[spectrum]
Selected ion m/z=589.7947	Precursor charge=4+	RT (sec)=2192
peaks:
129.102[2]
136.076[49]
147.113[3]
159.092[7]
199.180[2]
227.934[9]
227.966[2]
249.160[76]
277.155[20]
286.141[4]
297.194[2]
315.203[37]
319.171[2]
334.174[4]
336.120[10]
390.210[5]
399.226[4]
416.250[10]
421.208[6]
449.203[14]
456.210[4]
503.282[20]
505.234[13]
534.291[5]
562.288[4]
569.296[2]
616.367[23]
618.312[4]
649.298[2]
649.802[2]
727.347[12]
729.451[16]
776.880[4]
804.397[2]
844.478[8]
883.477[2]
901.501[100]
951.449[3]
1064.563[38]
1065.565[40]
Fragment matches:
319.171: y(3)
390.210: y(4)
505.234: y(5)
618.312: y(6)
804.397: y(7)
649.298: b(12)(2+)
727.347: b(14)(2+)
776.880: b(15)(2+)
159.092: Imm-W
649.802: b(12)(2+) isotope
Best candidate: VASEHSARPTC(cam)TVGVWIDAGSR (90%)
PTMs: carbamidomethylation on C11
Calculated mass: 2355.1390 Da
Precursor error: +4.5 ppm
Intensity explained: 9%
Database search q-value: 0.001
Protein: Cytochrome b-c1 complex subunit 1, mitochondrial (LOC101719627, G5AVL7)
Protein positions: 59-80
Taxon: Heterocephalus glaber
Residues the ladder does not order: V1-T12, V13-G14, G20-R22
Further peaks fit a co-eluting peptide: IYGDIISTPAK, 2+, precursor 589.33. Ions: y(1) 147.113, b(2) 277.155, y(3) 315.203, b(3) 334.174, y(4) 416.250, b(4) 449.203, y(5) 503.282, b(5) 562.288, y(6) 616.367, y(7) 729.451, y(8) 844.478, y(9) 901.501, y(10) 1064.563

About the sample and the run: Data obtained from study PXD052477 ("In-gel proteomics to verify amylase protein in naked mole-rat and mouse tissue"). Organisms in this study: Mus musculus and Heterocephalus glaber. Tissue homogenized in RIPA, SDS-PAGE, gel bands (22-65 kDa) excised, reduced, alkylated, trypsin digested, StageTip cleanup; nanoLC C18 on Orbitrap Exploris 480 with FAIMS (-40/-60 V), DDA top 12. Experimental condition: extract: in-gel tryptic digest. Proteolysis: trypsin. These are HCD spectra acquired on Orbitrap Exploris 480.